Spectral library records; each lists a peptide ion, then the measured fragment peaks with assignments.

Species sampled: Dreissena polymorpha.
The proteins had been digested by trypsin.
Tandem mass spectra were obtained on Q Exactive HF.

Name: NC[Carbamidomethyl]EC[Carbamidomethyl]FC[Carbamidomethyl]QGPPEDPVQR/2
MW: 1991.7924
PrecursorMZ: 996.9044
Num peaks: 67
138.05 87
144.07 9
145.05 2
159.06 7
159.09 3
163.01 2
168.07 45
175.12 9 y1
177.08 11
186.08 24
204.09 100
214.16 2
242.15 5
244.13 2
261.16 8
275.08 12 b2
303.18 6 y2
311.14 3
313.11 2
366.14 7
374.24 2
387.09 2 b3-NH3
388.18 2
404.12 11 b3
405.21 6
424.22 2
439.19 2
450.11 2 int. C[Carbamidomethyl]EC[Carbamidomethyl]
457.75 2
464.24 5
473.14 3
496.20 2
499.30 67 y4
535.26 6
539.25 2
552.28 8
555.79 2
564.15 6 b4
612.26 3
614.32 7 y5
648.35 2
665.36 3
724.38 2
748.36 3
840.42 10 y7
887.46 3
889.94 2
890.44 3
907.50 5
908.49 19
925.51 33
937.47 28 y8
994.50 33 y9
1008.55 6
1105.53 2 y10-NH3
1110.58 10
1111.57 22
1122.55 6 y10
1128.59 70
1187.56 2
1274.64 6
1282.58 13 y11
1324.53 2
1331.68 6
1429.64 7 y12
1493.72 2
1589.68 8 y13
Reliability: 0.99

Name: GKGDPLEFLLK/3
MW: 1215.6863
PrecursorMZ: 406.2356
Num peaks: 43
86.10 100 imm(L/I)
102.06 22 imm(E)
115.09 4
116.07 5
120.08 32 imm(F)
129.10 37 y1-H2O
130.09 13 y1-NH3
147.11 36 y1
149.02 2
179.59 4 b4(2+)
183.15 2
186.12 8 b2
199.18 4 int. LL-CO
213.62 4
227.17 3 int. LL
228.12 4 b5(2+)
231.11 3
233.17 13 int. FL-CO
242.19 4 y2-H2O
249.12 14 int. EF-CO
259.11 5 int. EF-H2O
260.20 37 y2
261.16 14 int. FL
270.11 4 int. GDP
270.66 9
277.12 31 int. EF
283.14 3
283.18 3
295.14 4
301.14 3
311.14 3
312.17 17
340.16 11 b4-H2O
358.17 40 b4
372.19 5 int. LEF-H2O
373.28 12 y3
390.20 11 int. LEF
426.24 3
455.23 38 b5
520.35 12 y4
568.31 8 b6
631.38 5 y5-H2O
649.39 14 y5
Reliability: 0.99

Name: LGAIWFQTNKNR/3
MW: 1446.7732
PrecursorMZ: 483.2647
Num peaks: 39
101.07 9 imm(Q)
110.07 26
120.08 59 imm(F)
129.10 57
130.07 11
130.09 6
136.08 32
141.10 12
143.12 31 a2
157.13 14
158.09 8 y1-NH3
159.09 100 imm(W)
170.06 8
171.11 44 b2
175.12 42 y1
185.17 7
193.10 7
197.13 13
201.12 10
207.11 7
226.12 7
242.15 33 b3
272.18 8 int. IW-CO
276.13 7 int. FQ
289.13 8
300.17 8 int. IW
306.16 22
333.18 19
454.24 13 y7(2+)
547.28 12 y8(2+)
632.35 44 y5
743.38 11 y6-NH3
744.43 8
751.39 14
760.41 51 y6
852.45 8
890.45 9 y7-NH3
907.47 75 y7
1093.56 32 y8
Reliability: 0.99

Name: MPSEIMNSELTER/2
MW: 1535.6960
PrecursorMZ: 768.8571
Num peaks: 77
110.07 2
116.07 2
120.08 3
129.10 12
132.08 3
133.04 2
136.08 8
147.11 6
157.10 7 int. PS-CO
158.09 2 y1-NH3
159.09 3
167.08 7 int. PS-H2O
169.13 2
171.08 2
175.12 29 y1
181.10 10
185.06 3
185.09 15 int. PS
187.14 7 int. LT-CO
201.11 11 a2
214.21 6
215.14 3 int. LT
217.08 12 int. SE
229.10 12 b2
243.13 3 int. EI
244.17 4
268.13 3
275.08 11
283.14 6
296.12 25 int. PSE-H2O
298.12 8 b3-H2O
304.16 2 y2
312.16 3 int. SEI-H2O
314.13 35 int. PSE
316.13 17 b3
330.17 3 int. SEI
338.18 6
374.15 3
388.18 2 y3-NH3
399.22 9
405.21 8 y3
417.18 7 a4
427.16 10 b4-H2O
427.22 19 int. PSEI
445.17 25 b4
482.26 2
504.25 2
518.29 11 y4
530.27 11
531.26 2
540.25 2 b5-H2O
558.26 9 b5
575.28 2
647.33 8 y5
703.34 11 y12(2+)
734.37 19 y6
831.39 6 y7-NH3
848.41 49 y7
868.41 2
869.39 3
951.48 3
962.43 7 y8-NH3
979.45 100 y8
990.43 3
1034.51 2
1075.51 3 y9-NH3
1092.54 52 y9
1149.54 2
1162.52 6
1203.58 3
1221.58 23 y10
1223.60 3
1290.60 3 y11-H2O
1291.60 6
1308.61 57 y11
1318.61 3
1405.66 15 y12
Reliability: 0.99

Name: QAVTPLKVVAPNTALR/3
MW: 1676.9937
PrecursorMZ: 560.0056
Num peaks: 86
120.08 20
126.06 2
127.09 3
129.07 3
129.10 80
130.09 4
131.20 2
136.08 23
143.12 4 int. AV-CO
147.11 5
154.10 14
155.08 14
155.12 3
158.09 4 y1-NH3
159.09 5
169.13 3
171.11 5 int. AV
171.15 9
172.11 16 a2
173.13 4 int. VT-CO
175.12 34 y1
182.09 18 b2-H2O
183.15 29 int. PL-CO
187.14 14
199.11 3 int. TP
199.18 3
200.10 12 b2
201.12 11 int. VT
211.14 14 int. PL
212.10 5 int. PN
213.65 11
215.14 4
223.11 3
228.13 3
235.15 3
242.19 4 int. LK
254.15 10
281.16 10 b3-H2O
282.14 4 b3-NH3
288.20 3 y2
295.14 3 int. PNT-H2O
299.17 3 b3
313.15 4 int. PNT
327.19 3 y6-H2O(2+)
327.68 3 y6-NH3(2+)
336.20 21 y6(2+)
338.18 4
339.24 23 int. PLK
343.70 3
364.20 9
382.21 14 b4-H2O
383.20 16 b4-NH3
384.19 10 int. APNT
396.26 3
398.28 4 int. KVVA
401.26 4
410.26 14 b8-H2O(2+)
420.30 3
438.31 10 int. PLKV
460.29 14 y4
480.25 4 b5-NH3
521.35 3
537.38 3 int. PLKVV
539.35 3
557.31 5 y5-NH3
574.33 26 y5
592.34 25 b6-H2O
593.34 10
608.41 12 int. PLKVVA
609.38 4
634.26 4
638.41 4
654.36 10 y6-NH3
671.38 100 y6
686.40 5
720.44 5 b7-H2O
742.42 58 y7
783.45 4
797.32 4
802.47 4
820.50 15 b8-NH3
821.48 3
841.31 3
841.49 62 y8
940.56 40 y9
1068.65 14 y10
Reliability: 0.99